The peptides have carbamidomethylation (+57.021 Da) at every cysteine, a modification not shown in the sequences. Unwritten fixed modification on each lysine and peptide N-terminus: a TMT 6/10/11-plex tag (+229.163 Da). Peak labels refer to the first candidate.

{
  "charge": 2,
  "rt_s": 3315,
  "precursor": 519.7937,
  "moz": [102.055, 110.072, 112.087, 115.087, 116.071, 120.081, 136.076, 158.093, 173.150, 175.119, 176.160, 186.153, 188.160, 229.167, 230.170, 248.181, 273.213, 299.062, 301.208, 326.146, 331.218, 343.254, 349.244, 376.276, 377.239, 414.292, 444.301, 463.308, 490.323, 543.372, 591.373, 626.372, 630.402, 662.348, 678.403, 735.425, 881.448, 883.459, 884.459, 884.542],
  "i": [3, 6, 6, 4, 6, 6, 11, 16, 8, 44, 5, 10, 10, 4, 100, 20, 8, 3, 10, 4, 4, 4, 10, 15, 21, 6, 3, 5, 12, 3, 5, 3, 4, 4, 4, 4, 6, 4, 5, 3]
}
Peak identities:
| m/z | ion |
|---|---|
| 102.055 | imm E |
| 112.087 | imm R-NH3 |
| 120.081 | imm F |
| 158.093 | y1-NH3+ |
| 175.119 | y1+ |
| 230.170 | intact tag |
| 349.244 | a1+ |
| 377.239 | b1+ |
| 490.323 | b2+ |
| 591.373 | b3+ |
| 662.348 | y6+ |
| 678.403 | b4+ |
| 735.425 | b5+ |
Ranking:
1. FLTSGER [0.99]
Molecular formula: C43[13C]4H76N11[15N]O14
Error: +1.9 ppm
Backbone bonds with an ion: 6 of 6
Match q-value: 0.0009
Order not shown by the fragments: none

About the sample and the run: Sampled organism(s): Emiliania huxleyi. The protease here was trypsin. Measured on Q Exactive HF (HCD).